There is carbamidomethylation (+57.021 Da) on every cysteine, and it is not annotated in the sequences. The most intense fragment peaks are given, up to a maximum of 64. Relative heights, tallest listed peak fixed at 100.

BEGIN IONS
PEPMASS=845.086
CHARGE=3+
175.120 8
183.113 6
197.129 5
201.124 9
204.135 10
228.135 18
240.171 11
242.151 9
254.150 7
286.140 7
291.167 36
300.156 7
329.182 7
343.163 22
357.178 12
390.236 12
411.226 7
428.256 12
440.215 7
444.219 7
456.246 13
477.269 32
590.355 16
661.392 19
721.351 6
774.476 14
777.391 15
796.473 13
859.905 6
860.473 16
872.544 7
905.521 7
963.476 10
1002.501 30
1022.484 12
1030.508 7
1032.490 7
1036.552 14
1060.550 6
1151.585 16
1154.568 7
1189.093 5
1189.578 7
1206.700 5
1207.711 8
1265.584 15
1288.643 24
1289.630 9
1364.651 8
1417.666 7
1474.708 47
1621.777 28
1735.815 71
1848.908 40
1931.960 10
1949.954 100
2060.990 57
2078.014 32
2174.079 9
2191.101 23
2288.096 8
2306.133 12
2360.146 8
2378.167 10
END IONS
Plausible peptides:
- GVADLQTINFGEHDMMLALSVSGK (prob. 0.99)
Elemental formula: C109H177N29O36S2
Explained intensity: 75%
Residues the ladder does not order: G1-V2, G11-E12, G23-K24
Fragment assignments: 204.14 -> y2 | 291.17 -> y3 | 390.24 -> y4 | 477.27 -> y5 | 590.36 -> y6 | 661.39 -> y7 | 774.48 -> y8 | 905.52 -> y9 | 1036.55 -> y10 | 1151.59 -> y11 | 1288.64 -> y12 | 1474.71 -> y14 | 1621.78 -> y15 | 1735.82 -> y16 | 1848.91 -> y17 | 1949.95 -> y18 | 2078.01 -> y19 | 2191.10 -> y20 | 2306.13 -> y21 | 1189.09 -> y22 2+ | 228.14 -> b3 | 343.16 -> b4 | 456.25 -> b5 | 859.91 -> y16-NH3 2+ | 1931.96 -> y18-H2O | 2060.99 -> y19-NH3 | 1030.51 -> y19-H2O 2+ | 2174.08 -> y20-NH3 | 2288.10 -> y21-H2O | 2360.15 -> y22-NH3 | 183.11 -> internal LS-H2O | 201.12 -> internal LS | 242.15 -> internal LQ | 286.14 -> internal VAD | 300.16 -> internal ADL | 329.18 -> internal TIN | 357.18 -> internal DLQ

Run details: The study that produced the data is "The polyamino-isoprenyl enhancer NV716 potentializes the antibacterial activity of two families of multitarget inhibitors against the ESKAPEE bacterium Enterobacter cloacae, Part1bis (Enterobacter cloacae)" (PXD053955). This sample is of Enterobacter cloacae origin. The sample: strain: ATCC 23355; material: cell lysate; extract: streptavidin enrichment of click-labelled proteins. Cleaved with trypsin. Acquisition instrument: Q Exactive Plus. Note that fragments of known charge are reported as if singly charged.